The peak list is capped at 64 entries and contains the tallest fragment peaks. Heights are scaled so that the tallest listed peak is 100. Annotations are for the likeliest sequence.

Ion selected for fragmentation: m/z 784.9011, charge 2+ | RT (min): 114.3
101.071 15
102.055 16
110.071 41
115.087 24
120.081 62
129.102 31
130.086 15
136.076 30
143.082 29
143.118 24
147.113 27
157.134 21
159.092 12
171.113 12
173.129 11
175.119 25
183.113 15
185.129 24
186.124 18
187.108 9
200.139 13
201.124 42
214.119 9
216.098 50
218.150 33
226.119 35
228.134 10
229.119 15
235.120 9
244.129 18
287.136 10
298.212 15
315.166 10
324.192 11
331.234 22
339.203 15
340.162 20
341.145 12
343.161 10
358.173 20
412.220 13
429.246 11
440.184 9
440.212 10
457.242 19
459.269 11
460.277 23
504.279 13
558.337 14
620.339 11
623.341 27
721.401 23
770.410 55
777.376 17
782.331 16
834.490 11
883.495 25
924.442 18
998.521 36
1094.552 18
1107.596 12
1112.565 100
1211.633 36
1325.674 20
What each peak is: 147.113 y1, 218.150 y2, 331.234 y3, 460.277 y4, 623.341 y5, 770.410 y6, 883.495 y7, 998.521 y8, 1112.565 y9, 1211.633 y10, 1325.674 y11, 244.129 b3, 358.173 b4, 457.242 b5, 129.102 y1-H2O, 130.086 y1-NH3, 200.139 y2-H2O, 201.124 y2-NH3, 1094.552 y9-H2O, 226.119 b3-H2O, 340.162 b4-H2O, 341.145 b4-NH3, 440.212 b5-NH3, 429.246 a5, 115.087 internal-AA-CO, 143.082 internal-AA, 157.134 internal-IA-CO, 185.129 internal-IA, 186.124 internal-NV-CO, 214.119 internal-NV, 229.119 internal-DI, 343.161 internal-NDI, 440.184 internal-FYE, 102.055 Imm-E, 120.081 Imm-F, 136.076 Imm-Y
Suggested sequence: TAANVNDIFYEIAK
Confidence in the match: 99%
Elemental formula: C71H109N17O23; Precursor mass error: -0.4 ppm; Explained intensity: 67%; Bonds covered: 11 of 13; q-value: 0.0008; Observed mass: 1567.788 Da

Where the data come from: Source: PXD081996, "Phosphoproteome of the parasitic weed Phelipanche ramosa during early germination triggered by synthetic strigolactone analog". Sample conditions: organism: Phelipanche ramosa; material: seeds. The digesting enzyme was trypsin. Fragmentation by HCD; spectra measured on Orbitrap Exploris 240.